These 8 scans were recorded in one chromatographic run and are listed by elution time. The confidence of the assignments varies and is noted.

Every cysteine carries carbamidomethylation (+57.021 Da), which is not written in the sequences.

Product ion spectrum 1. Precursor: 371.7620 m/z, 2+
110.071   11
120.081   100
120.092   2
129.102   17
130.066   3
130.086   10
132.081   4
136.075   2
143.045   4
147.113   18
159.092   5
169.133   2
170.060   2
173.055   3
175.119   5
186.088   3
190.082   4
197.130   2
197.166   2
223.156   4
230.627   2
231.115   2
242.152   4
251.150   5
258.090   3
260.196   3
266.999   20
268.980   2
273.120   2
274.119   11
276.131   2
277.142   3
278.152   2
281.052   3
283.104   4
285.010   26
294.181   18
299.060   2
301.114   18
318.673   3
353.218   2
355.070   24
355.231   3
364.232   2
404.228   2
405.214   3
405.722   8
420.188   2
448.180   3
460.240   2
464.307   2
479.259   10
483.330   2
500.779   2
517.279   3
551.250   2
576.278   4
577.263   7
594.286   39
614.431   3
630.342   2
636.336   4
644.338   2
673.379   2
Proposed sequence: LGALKLK
Conf.: 0.55
Other candidates: LGAKIIK 0.05
More than one sequence is compatible with the scan.
Peak identities (best match):
| m/z | ion |
|---|---|
| 129.102 | y1-H2O |
| 130.086 | y1-NH3 |
| 147.113 | y1 |
| 242.152 | b3 |
| 260.196 | y2 |
| 355.231 | b4 |
| 483.330 | b5 |

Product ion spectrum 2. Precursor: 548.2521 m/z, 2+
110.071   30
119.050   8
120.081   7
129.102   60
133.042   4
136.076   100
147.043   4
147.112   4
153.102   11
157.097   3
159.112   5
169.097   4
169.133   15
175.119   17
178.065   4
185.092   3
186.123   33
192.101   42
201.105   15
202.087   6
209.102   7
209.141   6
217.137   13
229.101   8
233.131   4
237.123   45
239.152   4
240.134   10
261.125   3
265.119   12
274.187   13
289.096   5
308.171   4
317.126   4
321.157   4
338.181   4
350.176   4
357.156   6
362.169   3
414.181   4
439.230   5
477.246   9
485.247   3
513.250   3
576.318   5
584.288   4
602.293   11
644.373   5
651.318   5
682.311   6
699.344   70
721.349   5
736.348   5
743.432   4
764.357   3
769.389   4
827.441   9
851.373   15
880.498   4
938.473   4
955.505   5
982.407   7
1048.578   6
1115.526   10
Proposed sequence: IMDCVGCLK
Conf.: 0.90
Backbone bonds with an ion: 6 of 8 | Protein: ERO1-like protein alpha (ERO1A, A5PJN2) | Organism: Bos taurus
Peak identities:
| m/z | ion |
|---|---|
| 129.102 | y1-H2O |
| 133.042 | Imm-C(cam) |
| 147.112 | y1 |
| 217.137 | a2 |
| 477.246 | y4 |
| 576.318 | y5 |
| 736.348 | y6 |
| 851.373 | y7 |
| 982.407 | y8 |

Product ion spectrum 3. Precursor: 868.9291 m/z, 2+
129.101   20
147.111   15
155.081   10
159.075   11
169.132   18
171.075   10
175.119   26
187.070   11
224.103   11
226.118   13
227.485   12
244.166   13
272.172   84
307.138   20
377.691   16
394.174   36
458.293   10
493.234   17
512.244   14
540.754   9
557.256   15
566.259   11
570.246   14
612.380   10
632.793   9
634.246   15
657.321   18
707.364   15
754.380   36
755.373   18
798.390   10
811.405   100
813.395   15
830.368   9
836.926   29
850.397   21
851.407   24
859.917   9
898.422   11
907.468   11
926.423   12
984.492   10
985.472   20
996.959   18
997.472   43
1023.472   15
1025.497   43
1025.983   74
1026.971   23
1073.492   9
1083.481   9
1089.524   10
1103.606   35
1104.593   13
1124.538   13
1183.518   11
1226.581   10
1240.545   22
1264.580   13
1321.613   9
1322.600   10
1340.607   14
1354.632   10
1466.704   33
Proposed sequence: KDQM[Oxidation]DPVTVTLVSCK
Conf.: 0.99
Backbone bonds with an ion: 8 of 14 | Protein: Interleukin-1 (IL36A, A0AAA9TVE5) | Organism: Bos taurus
Peak identities:
| m/z | ion |
|---|---|
| 129.101 | y1-H2O |
| 147.111 | y1 |
| 226.118 | b2-H2O |
| 307.138 | y2 |
| 394.174 | y3 |
| 493.234 | y4 |
| 557.256 | b10-H2O²⁺ |
| 566.259 | b10²⁺ |
| 570.246 | b5-CH4SO |
| 634.246 | b5 |
| 707.364 | y6 |
| 830.368 | b7 |
| 836.926 | prec-CH4SO²⁺ |
| 859.917 | prec-H2O²⁺ |
| 907.468 | y8 |
| 1103.606 | y10 |
| 1226.581 | b11-H2O |

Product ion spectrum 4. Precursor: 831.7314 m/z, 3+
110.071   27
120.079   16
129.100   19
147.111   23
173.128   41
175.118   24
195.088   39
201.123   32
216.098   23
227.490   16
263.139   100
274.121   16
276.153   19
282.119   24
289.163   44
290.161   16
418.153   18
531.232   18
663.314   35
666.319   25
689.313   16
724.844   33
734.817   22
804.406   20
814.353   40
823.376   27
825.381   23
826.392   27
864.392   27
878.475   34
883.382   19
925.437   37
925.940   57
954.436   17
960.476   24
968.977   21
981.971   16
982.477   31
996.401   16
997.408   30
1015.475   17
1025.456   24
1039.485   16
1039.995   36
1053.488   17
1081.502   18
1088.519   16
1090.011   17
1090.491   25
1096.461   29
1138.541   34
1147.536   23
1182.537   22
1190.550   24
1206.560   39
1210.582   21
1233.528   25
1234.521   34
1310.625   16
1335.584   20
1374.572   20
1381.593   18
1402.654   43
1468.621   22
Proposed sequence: ISNTDISISDHTALAQFCKDEK
Conf.: 0.99
Backbone bonds with an ion: 14 of 21 | Protein: Trifunctional purine biosynthetic protein adenosine-3 (GART, Q59A32) | Organism: Bos taurus
Peak identities:
| m/z | ion |
|---|---|
| 110.071 | Imm-H |
| 120.079 | Imm-F |
| 129.100 | y1-H2O |
| 147.111 | y1 |
| 173.128 | a2 |
| 201.123 | b2 |
| 276.153 | y2 |
| 418.153 | int. SNTD |
| 531.232 | b5 |
| 825.381 | y14²⁺ |
| 826.392 | y6 |
| 925.437 | y16²⁺ |
| 925.940 | y16²⁺ isotope |
| 954.436 | y7 |
| 981.971 | y17²⁺ |
| 982.477 | y17²⁺ isotope |
| 1025.456 | y8 |
| 1039.485 | y18²⁺ |
| 1039.995 | y18²⁺ isotope |
| 1081.502 | y19-NH3²⁺ |
| 1090.011 | y19²⁺ |
| 1138.541 | y9 |
| 1190.550 | y21²⁺ |
| 1310.625 | y11 |

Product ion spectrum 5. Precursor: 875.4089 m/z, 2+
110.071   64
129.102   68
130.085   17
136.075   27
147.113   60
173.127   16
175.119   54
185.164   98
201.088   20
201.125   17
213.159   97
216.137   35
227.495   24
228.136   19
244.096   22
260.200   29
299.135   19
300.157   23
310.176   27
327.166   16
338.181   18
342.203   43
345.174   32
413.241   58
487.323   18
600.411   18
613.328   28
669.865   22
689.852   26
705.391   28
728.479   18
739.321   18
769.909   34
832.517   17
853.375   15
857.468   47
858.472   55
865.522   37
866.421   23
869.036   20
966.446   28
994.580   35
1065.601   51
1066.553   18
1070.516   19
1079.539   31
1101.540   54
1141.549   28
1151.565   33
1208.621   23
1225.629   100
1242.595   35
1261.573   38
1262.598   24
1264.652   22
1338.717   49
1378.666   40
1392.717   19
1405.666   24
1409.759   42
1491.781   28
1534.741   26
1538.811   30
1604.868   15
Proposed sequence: SKEYTACELMNIYK
Conf.: 0.99
Backbone bonds with an ion: 7 of 13 | Protein: Phenylalanine--tRNA ligase beta subunit (FARSB, A0AAA9SPL5) | Organism: Bos taurus
Peak identities:
| m/z | ion |
|---|---|
| 129.102 | y1-H2O |
| 130.085 | y1-NH3 |
| 136.075 | Imm-Y |
| 147.113 | y1 |
| 216.137 | b2 |
| 310.176 | y2 |
| 327.166 | b3-H2O |
| 345.174 | b3 |
| 866.421 | prec-H2O²⁺ |
| 1070.516 | y8 |
| 1141.549 | y9 |
| 1242.595 | y10 |
| 1405.666 | y11 |

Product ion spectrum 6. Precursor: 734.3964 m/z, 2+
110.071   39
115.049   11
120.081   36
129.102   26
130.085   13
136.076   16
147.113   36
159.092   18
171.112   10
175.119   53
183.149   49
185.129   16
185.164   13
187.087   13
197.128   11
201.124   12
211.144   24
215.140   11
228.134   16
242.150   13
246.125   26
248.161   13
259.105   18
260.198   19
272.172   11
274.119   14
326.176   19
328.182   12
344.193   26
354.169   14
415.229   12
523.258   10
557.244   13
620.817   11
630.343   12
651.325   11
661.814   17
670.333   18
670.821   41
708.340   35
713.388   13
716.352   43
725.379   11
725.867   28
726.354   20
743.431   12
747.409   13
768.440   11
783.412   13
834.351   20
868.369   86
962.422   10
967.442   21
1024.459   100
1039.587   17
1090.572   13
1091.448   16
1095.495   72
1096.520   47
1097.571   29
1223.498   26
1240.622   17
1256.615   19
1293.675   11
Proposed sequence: [Gln->pyro-Glu]-QEISEINRVIQR
Conf.: 0.60
Peak identities:
| m/z | ion |
|---|---|
| 175.119 | y1 |
| 326.176 | a3 |
| 354.169 | b3 |
| 768.440 | y6-NH3 |
| 1293.675 | b11 |

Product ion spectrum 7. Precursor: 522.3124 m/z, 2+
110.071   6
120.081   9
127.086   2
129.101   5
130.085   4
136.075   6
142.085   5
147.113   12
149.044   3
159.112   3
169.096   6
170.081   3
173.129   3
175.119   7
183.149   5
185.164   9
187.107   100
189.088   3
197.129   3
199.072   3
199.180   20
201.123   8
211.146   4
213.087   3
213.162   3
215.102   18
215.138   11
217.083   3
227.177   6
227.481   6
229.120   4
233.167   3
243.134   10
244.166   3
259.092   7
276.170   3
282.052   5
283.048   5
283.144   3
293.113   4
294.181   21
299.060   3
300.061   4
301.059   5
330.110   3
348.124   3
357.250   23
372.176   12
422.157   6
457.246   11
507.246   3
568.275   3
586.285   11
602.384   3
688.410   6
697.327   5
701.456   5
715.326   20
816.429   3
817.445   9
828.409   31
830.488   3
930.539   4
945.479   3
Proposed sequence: LLESMIPIK
Conf.: 0.99
Backbone bonds with an ion: 5 of 8 | Protein: Protein YIPF3 (YIPF3, Q0VC12) | Organism: Bos taurus
Peak identities:
| m/z | ion |
|---|---|
| 129.101 | y1-H2O |
| 130.085 | y1-NH3 |
| 147.113 | y1 |
| 199.180 | a2 |
| 227.177 | b2 |
| 357.250 | y3 |
| 688.410 | y6 |
| 817.445 | y7 |
| 930.539 | y8 |

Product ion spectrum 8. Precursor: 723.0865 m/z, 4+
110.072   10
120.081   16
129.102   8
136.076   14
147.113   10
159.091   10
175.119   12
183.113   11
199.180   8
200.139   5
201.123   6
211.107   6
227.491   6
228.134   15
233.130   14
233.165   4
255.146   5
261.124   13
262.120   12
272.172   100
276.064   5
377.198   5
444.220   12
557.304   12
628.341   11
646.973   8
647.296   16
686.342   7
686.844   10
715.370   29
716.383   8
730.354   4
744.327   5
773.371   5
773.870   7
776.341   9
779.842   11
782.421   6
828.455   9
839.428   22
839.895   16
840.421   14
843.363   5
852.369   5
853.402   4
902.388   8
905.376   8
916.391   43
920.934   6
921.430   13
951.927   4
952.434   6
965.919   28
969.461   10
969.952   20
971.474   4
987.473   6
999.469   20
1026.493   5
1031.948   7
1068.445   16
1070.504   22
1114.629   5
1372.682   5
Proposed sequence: CDLSYLHTSHCLASGEVMISALGDPR
Conf.: 0.90
Backbone bonds with an ion: 12 of 25 | Protein: Methanethiol oxidase (SELENBP1, Q2KJ32) | Organism: Bos taurus
Peak identities:
| m/z | ion |
|---|---|
| 110.072 | Imm-H |
| 136.076 | Imm-Y |
| 175.119 | y1 |
| 255.146 | y2-NH3 |
| 272.172 | y2 |
| 276.064 | b2 |
| 444.220 | y4 |
| 557.304 | y5 |
| 628.341 | y6 |
| 715.370 | y7 |
| 744.327 | b12²⁺ |
| 779.842 | b13²⁺ |
| 828.455 | y8 |
| 916.391 | b16²⁺ |
| 965.919 | b17²⁺ |

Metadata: Source species: Bos taurus. Recorded for this sample: strain: Holstein; material: rumen epithelium. The digest was prepared with trypsin. MS instrument: Q Exactive HF | fragmentation: HCD.